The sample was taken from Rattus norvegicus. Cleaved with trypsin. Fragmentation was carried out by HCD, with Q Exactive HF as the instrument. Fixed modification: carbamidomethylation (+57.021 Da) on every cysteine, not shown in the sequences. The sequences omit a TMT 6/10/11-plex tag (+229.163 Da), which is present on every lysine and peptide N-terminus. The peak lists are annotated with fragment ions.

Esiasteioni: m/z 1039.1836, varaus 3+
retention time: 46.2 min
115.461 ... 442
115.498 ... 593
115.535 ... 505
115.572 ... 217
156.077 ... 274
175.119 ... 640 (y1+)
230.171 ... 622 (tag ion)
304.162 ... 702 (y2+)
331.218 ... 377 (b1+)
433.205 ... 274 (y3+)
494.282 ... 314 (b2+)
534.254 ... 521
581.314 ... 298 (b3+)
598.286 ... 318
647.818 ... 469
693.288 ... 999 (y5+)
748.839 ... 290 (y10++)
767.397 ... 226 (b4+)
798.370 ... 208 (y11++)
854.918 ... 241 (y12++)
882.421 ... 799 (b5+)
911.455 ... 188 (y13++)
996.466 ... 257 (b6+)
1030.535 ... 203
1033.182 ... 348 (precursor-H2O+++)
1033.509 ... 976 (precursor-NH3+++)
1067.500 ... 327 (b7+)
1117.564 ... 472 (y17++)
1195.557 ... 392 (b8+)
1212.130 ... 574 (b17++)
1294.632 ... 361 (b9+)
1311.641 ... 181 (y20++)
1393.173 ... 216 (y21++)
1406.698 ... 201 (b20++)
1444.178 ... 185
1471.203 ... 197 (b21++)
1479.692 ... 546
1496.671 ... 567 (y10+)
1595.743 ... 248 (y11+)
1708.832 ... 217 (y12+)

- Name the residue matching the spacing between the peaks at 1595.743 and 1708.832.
  The step is 113.089; leucine or isoleucine (L/I) has residue mass 113.084 and matches it.

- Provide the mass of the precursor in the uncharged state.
  Applying (m/z − 1.00728) × 3 yields 3114.529 Da.

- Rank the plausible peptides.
  TYSWDNAQVILVGNKCDMEEER, 99%

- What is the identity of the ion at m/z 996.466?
  m/z 996.466: b6+, the first 6 residues (TYSWDN), charge 1+.

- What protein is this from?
  Ras-related protein Rab-3B (Rab3b, Q63941), residues 122 to 143.

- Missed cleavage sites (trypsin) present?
  1, C-terminal to K15.